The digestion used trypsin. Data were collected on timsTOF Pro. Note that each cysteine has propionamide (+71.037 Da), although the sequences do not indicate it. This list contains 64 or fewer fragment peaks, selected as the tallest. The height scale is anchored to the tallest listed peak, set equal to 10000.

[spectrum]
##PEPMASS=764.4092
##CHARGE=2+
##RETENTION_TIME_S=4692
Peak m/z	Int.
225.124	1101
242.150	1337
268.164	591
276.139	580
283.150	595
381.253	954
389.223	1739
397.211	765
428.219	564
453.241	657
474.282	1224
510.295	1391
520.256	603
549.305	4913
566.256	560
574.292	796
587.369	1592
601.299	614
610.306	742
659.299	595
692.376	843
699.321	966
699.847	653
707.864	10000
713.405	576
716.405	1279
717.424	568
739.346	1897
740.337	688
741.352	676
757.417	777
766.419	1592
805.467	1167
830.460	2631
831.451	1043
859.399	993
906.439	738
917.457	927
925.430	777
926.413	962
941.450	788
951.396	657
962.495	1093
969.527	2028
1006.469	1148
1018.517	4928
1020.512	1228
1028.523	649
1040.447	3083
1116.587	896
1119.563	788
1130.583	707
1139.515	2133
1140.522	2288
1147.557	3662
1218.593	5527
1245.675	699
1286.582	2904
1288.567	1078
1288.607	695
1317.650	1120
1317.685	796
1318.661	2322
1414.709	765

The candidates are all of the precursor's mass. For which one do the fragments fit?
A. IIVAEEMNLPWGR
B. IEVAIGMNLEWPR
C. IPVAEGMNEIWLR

IPVAEGMNEIWLR, listed as C.

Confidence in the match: very strong, 99%
Interpreted peaks:
y3+ +WLR 474.282
y4+ +I 587.369
y5+ +E 716.405
y6+ +N 830.460
y8+ +GM 1018.517
y9+ +E 1147.557
y9++ 574.292
y10+ +A 1218.593
y11+ +V 1317.650
y12+ +P 1414.709
y12++ 707.864
b4+ 381.253
b5+ +E 510.295
b9+ 941.450
y10-NH3++ 601.299
b6-H2O+ 549.305
int(PVA) 268.164
int(PVAE) 397.211